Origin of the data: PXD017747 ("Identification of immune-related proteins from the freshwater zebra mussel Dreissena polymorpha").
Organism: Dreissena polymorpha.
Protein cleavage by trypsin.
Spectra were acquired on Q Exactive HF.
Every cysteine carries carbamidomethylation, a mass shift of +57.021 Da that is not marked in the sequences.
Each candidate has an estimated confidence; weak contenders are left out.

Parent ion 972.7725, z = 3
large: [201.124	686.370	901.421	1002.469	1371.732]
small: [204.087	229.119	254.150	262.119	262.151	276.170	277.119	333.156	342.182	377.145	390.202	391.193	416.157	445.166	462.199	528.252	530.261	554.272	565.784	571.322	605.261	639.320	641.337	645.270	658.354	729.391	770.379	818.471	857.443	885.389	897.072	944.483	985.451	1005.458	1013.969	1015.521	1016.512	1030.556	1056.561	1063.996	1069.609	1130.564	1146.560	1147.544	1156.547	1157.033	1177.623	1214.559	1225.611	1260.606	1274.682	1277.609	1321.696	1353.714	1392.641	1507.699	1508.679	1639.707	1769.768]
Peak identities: 262.151 is y2+, 391.193 is y3+, 528.252 is y4+, 641.337 is y5+, 770.379 is y6+, 901.421 is y7+, 1002.469 is y8+, 1130.564 is y9+, 565.784 is y9++, 639.320 is y10++, 1507.699 is y12+, 1769.768 is y14+, 885.389 is y14++, 1013.969 is y16++, 1156.547 is y18++, 229.119 is b2+, 605.261 is b5+, 1147.544 is b9+, 1639.707 is b13+, 985.451 is y8-NH3+, 1260.606 is y10-NH3+, 1005.458 is y16-NH3++, 201.124 is a2+, 262.119 is int. FN, 276.170 is int. FK, 277.119 is int. EF, 377.145 is int. FND, 416.157 is int. NDW
Sequence: DLFNDWVKEFDDDFKTMELHESR, probability 0.99
Mods: none
Formula: C130H186N32O43S
Theoretical neutral mass: 2915.3072 Da
Precursor error: -4.0 ppm
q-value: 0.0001
Taxon: Dreissena polymorpha
Order taken from the database: D1-L2, F3-D5, W6-V7, K8-E9, F10-D11, S22-R23
Probably mixed in: AMEAGGQTTFCLQMENMASQASPGIER, 3+, precursor 972.43. Ions: 571.322 is y5+, 645.270 is b7+, 658.354 is y6+, 729.391 is y7+, 857.443 is y8+, 944.483 is y9+, 1015.521 is y10+, 1146.560 is y11+